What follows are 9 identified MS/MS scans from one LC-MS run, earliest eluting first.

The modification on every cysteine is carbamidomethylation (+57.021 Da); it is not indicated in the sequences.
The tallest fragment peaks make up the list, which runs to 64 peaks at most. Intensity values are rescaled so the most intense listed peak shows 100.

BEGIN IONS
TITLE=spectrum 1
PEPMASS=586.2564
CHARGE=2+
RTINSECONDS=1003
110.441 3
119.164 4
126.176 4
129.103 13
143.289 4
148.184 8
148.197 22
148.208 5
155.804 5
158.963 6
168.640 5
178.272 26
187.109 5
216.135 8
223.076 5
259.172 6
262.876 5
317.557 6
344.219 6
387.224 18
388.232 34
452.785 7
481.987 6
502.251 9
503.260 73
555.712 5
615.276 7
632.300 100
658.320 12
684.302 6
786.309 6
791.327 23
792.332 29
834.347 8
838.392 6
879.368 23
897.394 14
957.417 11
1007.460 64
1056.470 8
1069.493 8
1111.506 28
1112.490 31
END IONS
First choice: DVRDECSKY 0.99
Calculated monoisotopic mass: 1170.4975 Da; Source protein: Splicing factor U2AF 65 kDa subunit (U2AF2, P26368); Residues: 401-409
Peak assignments: 187.109 a2; 216.135 SK internal; 387.224 c3-H; 388.232 c3; 502.251 c4-H; 503.260 c4; 615.276 b5; 632.300 c5; 791.327 c6-H; 792.332 c6; 879.368 c7; 957.417 y7; 1007.460 c8; 1056.470 y8

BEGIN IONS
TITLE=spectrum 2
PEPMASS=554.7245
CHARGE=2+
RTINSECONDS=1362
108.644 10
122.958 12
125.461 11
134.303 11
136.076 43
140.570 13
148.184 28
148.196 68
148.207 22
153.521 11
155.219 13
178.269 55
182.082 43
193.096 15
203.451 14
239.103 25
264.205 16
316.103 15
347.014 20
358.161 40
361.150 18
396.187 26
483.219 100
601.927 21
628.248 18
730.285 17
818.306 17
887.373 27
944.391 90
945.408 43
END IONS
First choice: YSQSTDTSGY 0.90
Calculated monoisotopic mass: 1107.4356 Da; Source protein: RNA-binding protein FUS (FUS, P35637); Residues: 41-50
Peak assignments: 136.076 immonium Y; 182.082 y1; 239.103 y2; 361.150 b3-H2O; 396.187 c3; 483.219 c4; 628.248 z6+H; 730.285 y7; 887.373 c8; 944.391 c9

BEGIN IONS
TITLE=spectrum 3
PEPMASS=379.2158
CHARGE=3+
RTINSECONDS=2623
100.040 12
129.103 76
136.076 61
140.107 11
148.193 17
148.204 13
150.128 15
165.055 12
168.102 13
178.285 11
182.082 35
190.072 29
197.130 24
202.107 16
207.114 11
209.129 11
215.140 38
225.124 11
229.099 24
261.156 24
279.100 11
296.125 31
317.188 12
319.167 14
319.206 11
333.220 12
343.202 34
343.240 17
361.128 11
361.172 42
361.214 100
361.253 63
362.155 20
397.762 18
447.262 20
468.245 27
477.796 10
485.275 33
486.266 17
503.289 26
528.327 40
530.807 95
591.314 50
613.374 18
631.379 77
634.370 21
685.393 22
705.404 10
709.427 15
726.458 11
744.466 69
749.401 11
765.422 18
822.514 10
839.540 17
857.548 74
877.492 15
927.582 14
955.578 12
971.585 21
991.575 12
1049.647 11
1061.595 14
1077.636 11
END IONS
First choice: EIKDKLLNY 0.99
Calculated monoisotopic mass: 1134.6285 Da; Source protein: NAD-capped RNA hydrolase NUDT12 (NUDT12, Q9BQG2); Residues: 204-212
Peak assignments: 136.076 immonium Y; 182.082 y1; 215.140 a2; 225.124 b2-H2O; 279.100 y2-NH3; 296.125 y2; 317.188 y5-NH3(2+); 343.240 a3; 447.262 y7(2+); 468.245 b4-H2O; 503.289 c4; 631.379 c5; 634.370 z5; 709.427 b6-H2O; 744.466 c6; 749.401 z6; 765.422 y6; 822.514 b7-H2O; 857.548 c7; 877.492 z7; 971.585 c8

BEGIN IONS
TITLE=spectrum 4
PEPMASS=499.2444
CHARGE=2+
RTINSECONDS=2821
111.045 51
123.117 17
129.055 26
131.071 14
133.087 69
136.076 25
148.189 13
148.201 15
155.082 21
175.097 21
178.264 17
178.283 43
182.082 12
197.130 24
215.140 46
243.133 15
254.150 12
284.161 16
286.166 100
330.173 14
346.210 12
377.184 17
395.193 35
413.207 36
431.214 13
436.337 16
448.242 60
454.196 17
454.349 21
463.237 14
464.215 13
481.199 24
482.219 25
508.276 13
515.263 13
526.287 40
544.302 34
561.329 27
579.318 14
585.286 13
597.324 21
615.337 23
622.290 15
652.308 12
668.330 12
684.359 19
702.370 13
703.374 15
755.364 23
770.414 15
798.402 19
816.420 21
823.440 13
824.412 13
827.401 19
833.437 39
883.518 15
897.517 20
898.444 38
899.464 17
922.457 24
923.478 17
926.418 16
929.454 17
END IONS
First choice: EISTIASNY 0.99
Calculated monoisotopic mass: 996.4764 Da; Source protein: Replication factor C subunit 3 (RFC3, P40938); Residues: 83-91
Peak assignments: 136.076 immonium Y; 182.082 y1; 215.140 a2; 243.133 b2; 413.207 b4-H2O; 431.214 b4; 448.242 c4; 454.196 y4; 526.287 b5-H2O; 544.302 b5; 561.329 c5; 597.324 b6-H2O; 615.337 b6; 652.308 z6; 668.330 y6; 684.359 b7-H2O; 702.370 b7; 755.364 y7; 798.402 b8-H2O; 816.420 b8; 833.437 c8

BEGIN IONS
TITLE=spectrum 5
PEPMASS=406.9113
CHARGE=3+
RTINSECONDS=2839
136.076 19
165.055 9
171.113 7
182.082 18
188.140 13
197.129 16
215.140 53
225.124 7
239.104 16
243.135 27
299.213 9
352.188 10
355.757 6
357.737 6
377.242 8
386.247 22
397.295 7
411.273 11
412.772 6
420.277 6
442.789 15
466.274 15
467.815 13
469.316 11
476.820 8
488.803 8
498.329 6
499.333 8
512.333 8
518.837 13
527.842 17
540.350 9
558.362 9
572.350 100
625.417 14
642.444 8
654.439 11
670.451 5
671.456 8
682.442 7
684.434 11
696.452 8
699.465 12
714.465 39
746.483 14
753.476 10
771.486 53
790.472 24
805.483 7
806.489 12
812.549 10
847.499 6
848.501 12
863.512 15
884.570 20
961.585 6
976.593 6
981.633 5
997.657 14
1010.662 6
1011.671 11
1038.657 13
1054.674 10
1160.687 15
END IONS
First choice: EIIGKRGIIGY 0.99
Calculated monoisotopic mass: 1217.7132 Da; Source protein: ATP synthase F(0) complex subunit g, mitochondrial (ATP5MG, O75964); Residues: 91-101
Peak assignments: 136.076 immonium Y; 171.113 IG internal; 182.082 y1; 215.140 a2; 225.124 b2-H2O; 239.104 y2; 243.135 b2; 352.188 y3; 357.737 c6(2+); 386.247 c7(2+); 442.789 c8(2+); 488.803 y9(2+); 499.333 c9(2+); 527.842 c10(2+); 558.362 c5; 714.465 c6; 771.486 c7; 790.472 z7; 806.489 y7; 847.499 z8; 848.501 z8+H; 863.512 y8; 884.570 c8; 961.585 z9+H; 976.593 y9; 997.657 c9; 1054.674 c10

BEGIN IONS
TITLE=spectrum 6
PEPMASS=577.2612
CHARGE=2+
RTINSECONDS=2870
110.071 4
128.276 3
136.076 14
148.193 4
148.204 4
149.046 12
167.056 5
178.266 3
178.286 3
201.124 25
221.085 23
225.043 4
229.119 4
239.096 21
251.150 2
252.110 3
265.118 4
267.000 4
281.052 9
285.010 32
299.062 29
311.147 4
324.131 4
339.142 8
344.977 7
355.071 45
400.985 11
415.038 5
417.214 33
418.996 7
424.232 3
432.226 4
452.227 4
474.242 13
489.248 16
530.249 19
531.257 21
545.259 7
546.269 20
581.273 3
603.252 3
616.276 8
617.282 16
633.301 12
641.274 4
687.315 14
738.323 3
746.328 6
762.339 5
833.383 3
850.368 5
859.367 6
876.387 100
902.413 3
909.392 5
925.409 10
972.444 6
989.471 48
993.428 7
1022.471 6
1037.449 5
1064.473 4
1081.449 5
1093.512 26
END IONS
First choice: DIYESGGHLY 0.99
Calculated monoisotopic mass: 1152.5088 Da; Source protein: Calcium/calmodulin-dependent protein kinase type 1 (CAMK1, Q14012); Residues: 83-92
Peak assignments: 110.071 immonium H; 136.076 immonium Y; 201.124 a2; 229.119 b2; 251.150 HL internal; 252.110 GGH internal; 339.142 SGGH internal; 417.214 z3+H; 432.226 y3; 489.248 y4; 530.249 z5; 531.257 z5+H; 546.269 y5; 617.282 z6; 633.301 y6; 738.323 c7-H; 746.328 z7; 762.339 y7; 859.367 b8; 876.387 c8; 909.392 z8; 925.409 y8; 972.444 b9; 989.471 c9; 1022.471 z9

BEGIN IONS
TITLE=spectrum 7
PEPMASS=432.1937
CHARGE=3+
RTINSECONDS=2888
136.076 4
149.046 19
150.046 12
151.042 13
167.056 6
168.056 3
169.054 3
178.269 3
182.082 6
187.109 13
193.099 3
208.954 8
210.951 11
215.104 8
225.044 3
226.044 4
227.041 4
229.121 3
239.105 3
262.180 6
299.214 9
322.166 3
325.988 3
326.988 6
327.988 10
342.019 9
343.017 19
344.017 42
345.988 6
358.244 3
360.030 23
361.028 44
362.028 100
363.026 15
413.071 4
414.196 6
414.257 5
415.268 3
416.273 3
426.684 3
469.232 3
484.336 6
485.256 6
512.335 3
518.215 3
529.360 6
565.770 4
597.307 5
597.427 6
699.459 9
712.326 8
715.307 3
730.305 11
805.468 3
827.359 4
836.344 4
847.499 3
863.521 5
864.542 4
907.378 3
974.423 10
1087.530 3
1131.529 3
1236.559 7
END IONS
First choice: DVIDHDDFRY 0.90
Calculated monoisotopic mass: 1293.5626 Da; Source protein: Polypeptide N-acetylgalactosaminyltransferase 10 (GALNT10, Q86SR1); Residues: 267-276
Peak assignments: 136.076 immonium Y; 182.082 y1; 187.109 a2; 215.104 b2; 322.166 z2; 426.684 y6(2+); 469.232 z3; 485.256 y3; 565.770 c9(2+); 597.307 c5; 712.326 c6; 715.307 y5; 827.359 c7; 836.344 z6; 974.423 c8

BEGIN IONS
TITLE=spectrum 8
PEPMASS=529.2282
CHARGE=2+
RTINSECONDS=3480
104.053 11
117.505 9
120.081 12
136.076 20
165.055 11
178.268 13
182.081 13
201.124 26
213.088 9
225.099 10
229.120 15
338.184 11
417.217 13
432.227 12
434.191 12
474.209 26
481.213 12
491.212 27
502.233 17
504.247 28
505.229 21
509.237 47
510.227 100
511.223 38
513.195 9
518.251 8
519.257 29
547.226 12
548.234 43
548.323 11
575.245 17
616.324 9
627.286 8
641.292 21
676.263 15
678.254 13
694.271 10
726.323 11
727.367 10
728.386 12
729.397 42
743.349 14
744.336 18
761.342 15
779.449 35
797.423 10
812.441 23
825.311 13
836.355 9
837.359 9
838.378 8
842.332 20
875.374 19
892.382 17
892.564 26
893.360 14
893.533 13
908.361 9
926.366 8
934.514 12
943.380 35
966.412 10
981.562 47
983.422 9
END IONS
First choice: ETADGGYMTL 0.99
Calculated monoisotopic mass: 1056.4434 Da
Peak assignments: 104.053 immonium M; 136.076 immonium Y; 213.088 b2-H2O; 434.191 c4; 491.212 c5; 513.195 b6-H2O; 547.226 c6-H; 548.234 c6; 641.292 y6; 676.263 b7-H2O; 694.271 b7; 825.311 b8; 842.332 c8; 926.366 b9; 943.380 c9

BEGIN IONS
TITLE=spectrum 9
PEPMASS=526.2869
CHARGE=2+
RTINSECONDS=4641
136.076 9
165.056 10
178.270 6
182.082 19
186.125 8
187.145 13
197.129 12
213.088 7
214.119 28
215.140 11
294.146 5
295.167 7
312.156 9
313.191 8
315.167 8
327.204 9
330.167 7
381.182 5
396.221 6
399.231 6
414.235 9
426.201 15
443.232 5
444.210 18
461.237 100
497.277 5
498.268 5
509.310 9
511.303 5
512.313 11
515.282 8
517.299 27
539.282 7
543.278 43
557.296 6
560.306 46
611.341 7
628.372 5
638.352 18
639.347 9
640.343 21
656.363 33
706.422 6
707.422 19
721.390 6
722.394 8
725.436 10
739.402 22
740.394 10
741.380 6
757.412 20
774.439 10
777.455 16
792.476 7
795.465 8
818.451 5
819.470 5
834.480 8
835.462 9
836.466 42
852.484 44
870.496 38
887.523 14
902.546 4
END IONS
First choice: ETVNVITLY 0.99
Calculated monoisotopic mass: 1050.5597 Da; Source protein: Tumor susceptibility gene 101 protein (TSG101, Q99816); Residues: 24-32
Peak assignments: 136.076 immonium Y; 182.082 y1; 186.125 VN-CO internal; 187.145 IT-CO internal; 197.129 IT-H2O internal; 213.088 b2-H2O; 214.119 VN internal; 215.140 IT internal; 295.167 y2; 312.156 b3-H2O; 315.167 TVN internal; 327.204 NVI internal; 330.167 b3; 414.235 TVNV internal; 426.201 b4-H2O; 444.210 b4; 461.237 c4; 515.282 a5; 543.278 b5; 560.306 c5; 628.372 a6; 638.352 b6-H2O; 656.363 b6; 739.402 b7-H2O; 757.412 b7; 774.439 c7; 852.484 b8-H2O; 870.496 b8; 887.523 c8

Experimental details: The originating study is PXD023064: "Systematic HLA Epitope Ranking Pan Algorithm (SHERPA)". This sample is of Homo sapiens origin. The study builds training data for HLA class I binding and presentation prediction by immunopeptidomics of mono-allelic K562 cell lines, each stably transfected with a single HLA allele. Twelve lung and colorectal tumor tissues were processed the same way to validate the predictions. Cell or tissue lysis, overnight W6/32 immunoprecipitation of HLA class I on sepharose beads, peptide elution, LC-MS/MS on Orbitrap Fusion Lumos in data-dependent mode (ETD, some runs CID or EThcD), m/z 300-800. These peptides were analyzed without prior protease digestion. Spectra were recorded on Orbitrap Fusion Lumos using EThcD fragmentation.